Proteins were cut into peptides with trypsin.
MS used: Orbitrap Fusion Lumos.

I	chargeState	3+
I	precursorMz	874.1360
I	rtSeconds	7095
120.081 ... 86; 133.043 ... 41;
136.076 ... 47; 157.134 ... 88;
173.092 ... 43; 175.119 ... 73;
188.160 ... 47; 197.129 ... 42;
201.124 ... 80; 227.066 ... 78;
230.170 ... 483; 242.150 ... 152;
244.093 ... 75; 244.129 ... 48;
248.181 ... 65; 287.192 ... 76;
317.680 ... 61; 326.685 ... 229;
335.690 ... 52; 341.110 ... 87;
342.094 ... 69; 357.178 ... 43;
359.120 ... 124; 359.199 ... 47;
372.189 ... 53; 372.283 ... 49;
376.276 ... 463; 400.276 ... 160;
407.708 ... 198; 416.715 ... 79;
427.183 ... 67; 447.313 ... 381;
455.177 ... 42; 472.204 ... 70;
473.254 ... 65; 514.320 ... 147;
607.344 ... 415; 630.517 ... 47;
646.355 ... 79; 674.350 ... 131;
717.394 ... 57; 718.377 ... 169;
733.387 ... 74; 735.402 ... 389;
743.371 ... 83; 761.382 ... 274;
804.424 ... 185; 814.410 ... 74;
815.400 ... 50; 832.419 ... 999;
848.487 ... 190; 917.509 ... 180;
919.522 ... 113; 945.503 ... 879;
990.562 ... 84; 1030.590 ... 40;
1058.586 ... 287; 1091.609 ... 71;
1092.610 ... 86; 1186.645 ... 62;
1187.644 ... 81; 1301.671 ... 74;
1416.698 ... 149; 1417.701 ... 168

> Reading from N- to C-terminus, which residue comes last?
That is lysine (K).

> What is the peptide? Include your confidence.
(tmt)-GINC(cam)SALLQDDITAAIQC(cam)AK(tmt)
Posterior probability: 99%
Alternatives: none close

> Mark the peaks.
| m/z | ion |
|---|---|
| 832.42 | b6 |
| 945.50 | b7 |
| 230.17 | whole tag |
| 376.28 | y1 |
| 607.34 | y3 |
| 735.40 | y4 |
| 447.31 | y2 |
| 1058.59 | b8 |
| 761.38 | b5 |
| 848.49 | y5 |
| 804.42 | a6 |
| 917.51 | a7 |
| 718.38 | y4-NH3 |
| 1417.70 | b11 M+1 |
| 400.28 | b2 |
| 242.15 | LQ internal |
| 1416.70 | b11 |
| 514.32 | b3 |
| 674.35 | b4 |
| 359.12 | QDD internal |
| 919.52 | y6 |
| 1092.61 | y8 M+1 |
| 990.56 | y7 |
| 743.37 | b5-H2O |
| 1187.64 | b9 M+1 |
| 646.36 | a4 |
| 287.19 | b1 |
| 244.09 | QD internal |
| 733.39 | a5 |
| 1301.67 | b10 |
| 814.41 | b6-H2O |
| 1091.61 | y8 |
| 472.20 | LQDD internal |
| 1186.65 | b9 |
| 717.39 | y4-H2O |
| 815.40 | b6-NH3 |
| 372.28 | a2 |
| 244.13 | TAA internal |
| 173.09 | TA internal |
| 357.18 | LQD internal |
| 133.04 | imm. C(cam) |
| 1030.59 | a8 |

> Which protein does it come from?
Lysozyme C-1 (Lyz1, P17897), residues 96 to 115 (other genes whose proteins hold it: 1).

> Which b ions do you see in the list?
b1, b2, b3, b4, b5, b6, b7, b8, b9, b10 and b11.